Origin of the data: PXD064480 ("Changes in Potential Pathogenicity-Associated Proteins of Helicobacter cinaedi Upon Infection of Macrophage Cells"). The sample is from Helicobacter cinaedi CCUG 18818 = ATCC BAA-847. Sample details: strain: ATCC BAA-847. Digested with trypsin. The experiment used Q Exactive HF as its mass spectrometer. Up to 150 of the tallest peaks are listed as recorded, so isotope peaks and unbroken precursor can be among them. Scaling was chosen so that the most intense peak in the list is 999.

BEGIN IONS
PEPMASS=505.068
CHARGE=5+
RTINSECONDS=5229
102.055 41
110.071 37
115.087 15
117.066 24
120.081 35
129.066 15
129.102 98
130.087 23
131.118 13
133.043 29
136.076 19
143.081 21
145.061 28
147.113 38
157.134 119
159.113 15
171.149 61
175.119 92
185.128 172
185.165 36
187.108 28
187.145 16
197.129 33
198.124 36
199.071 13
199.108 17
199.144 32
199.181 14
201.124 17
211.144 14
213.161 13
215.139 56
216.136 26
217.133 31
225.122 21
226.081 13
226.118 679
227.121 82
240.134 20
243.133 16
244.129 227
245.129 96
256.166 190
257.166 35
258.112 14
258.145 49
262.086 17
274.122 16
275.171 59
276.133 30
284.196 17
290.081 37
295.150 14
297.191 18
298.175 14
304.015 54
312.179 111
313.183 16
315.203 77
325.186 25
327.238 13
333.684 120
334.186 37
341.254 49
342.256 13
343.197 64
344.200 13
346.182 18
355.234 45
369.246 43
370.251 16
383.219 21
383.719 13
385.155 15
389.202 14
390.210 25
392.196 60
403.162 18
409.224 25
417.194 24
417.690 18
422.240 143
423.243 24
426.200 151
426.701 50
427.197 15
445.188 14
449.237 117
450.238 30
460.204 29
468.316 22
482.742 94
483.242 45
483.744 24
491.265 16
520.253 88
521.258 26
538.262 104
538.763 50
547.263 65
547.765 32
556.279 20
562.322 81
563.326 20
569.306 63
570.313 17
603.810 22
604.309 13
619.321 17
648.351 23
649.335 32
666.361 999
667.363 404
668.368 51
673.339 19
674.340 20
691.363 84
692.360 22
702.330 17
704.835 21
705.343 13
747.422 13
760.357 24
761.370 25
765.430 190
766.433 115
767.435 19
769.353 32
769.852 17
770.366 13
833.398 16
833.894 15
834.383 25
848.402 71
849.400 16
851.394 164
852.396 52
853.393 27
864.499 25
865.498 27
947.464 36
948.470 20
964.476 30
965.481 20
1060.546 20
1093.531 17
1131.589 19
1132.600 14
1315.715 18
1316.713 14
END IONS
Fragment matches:
* 175.119 = y1
* 312.179 = y2
* 449.237 = y3
* 225.122 = y3^2
* 562.322 = y4
* 691.363 = y5
* 346.182 = y5^2
* 851.394 = y6
* 426.200 = y6^2
* 964.476 = y7
* 482.742 = y7^2
* 1093.531 = y8
* 547.263 = y8^2
* 603.810 = y9^2
* 704.835 = y11^2
* 769.353 = y12^2
* 833.398 = y13^2
* 185.128 = b2
* 256.166 = b3
* 369.246 = b4
* 468.316 = b5
* 1315.715 = b13
* 295.150 = y2-NH3
* 674.340 = y5-NH3
* 417.194 = y6-H2O^2
* 417.690 = y6-NH3^2
* 538.262 = y8-H2O^2
* 760.357 = y12-H2O^2
* 157.134 = a2
* 341.254 = a4
* 284.196 = int(ALV)
* 355.234 = int(AALV)
* 385.155 = int(EIC[Carbamidomethyl]-H2O)
* 389.202 = int(SSTL)
* 403.162 = int(EIC[Carbamidomethyl])
* 460.204 = int(KESD)
* 102.055 = immonium E
* 110.071 = immonium H
* 133.043 = immonium C(cam)
* 257.166 = b3 M+1
* 313.183 = y2 M+1
* 342.256 = a4 M+1
* 370.251 = b4 M+1
* 426.701 = y6^2 M+1
* 450.238 = y3 M+1
* 483.242 = y7^2 M+1
* 483.744 = y7^2 M+2
* 538.763 = y8-H2O^2 M+1
* 547.765 = y8^2 M+1
* 563.326 = y4 M+1
* 604.309 = y9^2 M+1
* 692.360 = y5 M+1
* 705.343 = y11^2 M+1
* 769.852 = y12^2 M+1
* 833.894 = y13^2 M+1
* 852.396 = y6 M+1
* 853.393 = y6 M+2
* 965.481 = y7 M+1
* 1316.713 = b13 M+1
Plausible peptides:
1) IAALVSSTLKESDIEIC[Carbamidomethyl]EIHHR, 99%
Modified residues: carbamidomethylation on C17
Intensity explained: 34%
Measured neutral mass: 2520.304 Da
Stretches of unproven order: I1-A2, S6-L9, S12-D13
Probably co-isolated: GSVVPFFQK (2+, m/z 504.78): b2 145.061, y1 147.113, b3 244.129, y2 275.171, b4 343.197, y3 422.240, y4 569.306, y5 666.361, y6 765.430, y7 864.499